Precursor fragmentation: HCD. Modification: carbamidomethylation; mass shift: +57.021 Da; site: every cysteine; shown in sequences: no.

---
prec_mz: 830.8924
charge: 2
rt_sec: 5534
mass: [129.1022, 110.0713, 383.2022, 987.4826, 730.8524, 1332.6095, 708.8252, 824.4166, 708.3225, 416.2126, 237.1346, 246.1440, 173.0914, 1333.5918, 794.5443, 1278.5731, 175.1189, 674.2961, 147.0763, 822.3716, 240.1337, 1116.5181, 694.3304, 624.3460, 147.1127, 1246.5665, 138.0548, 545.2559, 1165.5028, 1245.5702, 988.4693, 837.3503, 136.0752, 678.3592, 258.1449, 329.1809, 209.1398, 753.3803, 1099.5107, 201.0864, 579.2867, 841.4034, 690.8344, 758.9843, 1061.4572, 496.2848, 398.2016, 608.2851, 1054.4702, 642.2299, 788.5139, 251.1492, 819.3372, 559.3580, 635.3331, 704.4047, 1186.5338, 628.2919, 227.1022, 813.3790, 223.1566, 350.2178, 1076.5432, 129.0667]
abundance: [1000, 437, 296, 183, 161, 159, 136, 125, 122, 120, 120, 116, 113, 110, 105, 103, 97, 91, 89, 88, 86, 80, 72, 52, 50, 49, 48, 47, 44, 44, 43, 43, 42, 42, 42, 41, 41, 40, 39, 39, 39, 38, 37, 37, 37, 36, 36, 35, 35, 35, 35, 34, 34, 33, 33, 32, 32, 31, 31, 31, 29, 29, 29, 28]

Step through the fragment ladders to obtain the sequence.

Precursor: m/z 830.8924; charge: 2+; neutral mass: 1659.770 Da.

y series, read from the C-terminus, beginning at water plus a proton (19.018):
y1 147.0763: +128.0585 = Q
y2 246.1440: +99.0677 = V
y3 383.2022: +137.0582 = H
y4 496.2848: +113.0826 = L/I
y5 624.3460: +128.0612 = Q
y6 753.3803: +129.0343 = E
y7 824.4166: +71.0363 = A
y8 987.4826: +163.0660 = Y
y9 1116.5181: +129.0355 = E
y10 1245.5702: +129.0521 = E
y11 1332.6095: +87.0393 = S
What is left from the last y ion to MH+: 328.17 = residues left unassigned

The b series goes from the N-terminus, and its starting value is a proton (1.007):
b2 201.0864: +200.0791 = a mass that would fit A + E
b3 329.1809: +128.0945 = K
b4 416.2126: +87.0317 = S
b5 545.2559: +129.0433 = E
b6 674.2961: +129.0402 = E
b7 837.3503: +163.0542 = Y
b? 1165.5028: +328.1525 = residues left unassigned
b? 1278.5731: +113.0703 = L/I
Gap between the last b ion and the whole peptide (MH+, less water): 364.19 = residues left unassigned

Result: [200.0791 Da]KSEEYAEQLHVQ, incomplete where a mass is shown. Any L could be I.

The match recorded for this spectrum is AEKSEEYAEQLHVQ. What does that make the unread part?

200.0791: AE, 200.080 by calculation
Its calculated mass is 1659.774 Da, and the precursor gives 1659.770.

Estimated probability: 99%
Peak annotations:
| m/z | ion |
|---|---|
| 110.0713 | Imm-H |
| 129.0667 | y1-H2O |
| 136.0752 | Imm-Y |
| 147.0763 | y1 |
| 173.0914 | a2 |
| 201.0864 | b2 |
| 209.1398 | int(HV-CO) |
| 223.1566 | int(LH-CO) |
| 237.1346 | int(HV) |
| 240.1337 | int(EK-H2O) |
| 246.1440 | y2 |
| 251.1492 | int(LH) |
| 258.1449 | int(EK) |
| 329.1809 | b3 |
| 350.2178 | int(LHV) |
| 383.2022 | y3 |
| 398.2016 | b4-H2O |
| 416.2126 | b4 |
| 496.2848 | y4 |
| 545.2559 | b5 |
| 624.3460 | y5 |
| 674.2961 | b6 |
| 708.3225 | b12^2 |
| 708.8252 | b12^2 13C |
| 730.8524 | y12^2 |
| 753.3803 | y6 |
| 819.3372 | b7-H2O |
| 822.3716 | precursor-NH3^2 |
| 824.4166 | y7 |
| 837.3503 | b7 |
| 987.4826 | y8 |
| 1099.5107 | y9-NH3 |
| 1116.5181 | y9 |
| 1165.5028 | b10 |
| 1245.5702 | y10 |
| 1246.5665 | y10 13C |
| 1278.5731 | b11 |
| 1332.6095 | y11 |